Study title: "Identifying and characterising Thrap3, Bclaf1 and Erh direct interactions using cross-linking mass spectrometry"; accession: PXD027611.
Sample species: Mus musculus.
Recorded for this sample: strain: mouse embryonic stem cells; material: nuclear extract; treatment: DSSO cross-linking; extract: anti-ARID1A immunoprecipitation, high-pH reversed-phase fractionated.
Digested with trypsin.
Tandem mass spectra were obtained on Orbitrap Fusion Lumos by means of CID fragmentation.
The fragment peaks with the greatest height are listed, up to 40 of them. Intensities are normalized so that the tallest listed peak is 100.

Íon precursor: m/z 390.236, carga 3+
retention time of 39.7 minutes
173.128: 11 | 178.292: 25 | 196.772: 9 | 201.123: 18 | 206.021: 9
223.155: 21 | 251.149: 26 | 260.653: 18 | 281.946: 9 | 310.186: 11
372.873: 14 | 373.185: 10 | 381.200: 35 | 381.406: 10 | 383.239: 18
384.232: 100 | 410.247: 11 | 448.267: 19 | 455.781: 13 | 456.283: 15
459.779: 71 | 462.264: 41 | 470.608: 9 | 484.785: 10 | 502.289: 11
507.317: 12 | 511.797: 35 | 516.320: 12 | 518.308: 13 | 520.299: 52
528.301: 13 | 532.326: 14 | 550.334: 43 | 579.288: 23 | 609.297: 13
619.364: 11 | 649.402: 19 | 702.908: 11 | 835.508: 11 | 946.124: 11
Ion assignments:
  383.239 y3 +HVK
  520.299 y4 +H
  260.653 y4++
  619.364 y5 +V
  310.186 y5++
  410.247 y7++ +SL
  459.779 y8++ +V
  516.320 y9++ +I
  251.149 b2 +HI
  550.334 b5 +VSL
  649.402 b6 +V
  462.264 b8++ +HH
  511.797 b9++ +V
  502.289 y4-H2O
  507.317 y9-H2O++
  532.326 b5-H2O
  223.155 a2
  384.232 precursor-H2O+++
  173.128 internal SL-CO
  201.123 internal SL
Putative IDs: {"HIVSLVHHVK": 0.99}
Elemental formula: C54H89N17O12
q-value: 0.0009
From protein: Bcl-2-associated transcription factor 1 (Bclaf1, Q8K019)
Protein positions: 606-615
Organism: Mus musculus
Specificity: one end was not made by the enzyme